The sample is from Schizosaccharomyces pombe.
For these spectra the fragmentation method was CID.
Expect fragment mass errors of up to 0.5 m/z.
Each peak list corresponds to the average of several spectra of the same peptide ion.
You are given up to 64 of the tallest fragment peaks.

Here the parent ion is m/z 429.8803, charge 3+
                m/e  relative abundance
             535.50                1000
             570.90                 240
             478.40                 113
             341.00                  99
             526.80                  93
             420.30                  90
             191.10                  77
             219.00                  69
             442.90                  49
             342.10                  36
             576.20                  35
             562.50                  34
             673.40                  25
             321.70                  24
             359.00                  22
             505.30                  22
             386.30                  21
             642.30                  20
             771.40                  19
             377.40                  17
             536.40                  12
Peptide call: FANALEHAC(+57.02)VR [confident, 99%]
Modifications: carbamidomethylation on C9
Calculated monoisotopic mass: 1286.6190 Da
Bonds covered: 7 of 10
Source protein: Probable isocitrate dehydrogenase [NADP], mitochondrial (idp1, O14254)
Position in protein: 386-396
Annotated peaks: 191.10 a2, 219.00 b2, 321.70 y5++, 442.90 y7++, 478.40 y8++, 505.30 y4, 535.50 y9++, 570.90 y10++, 642.30 y5, 771.40 y6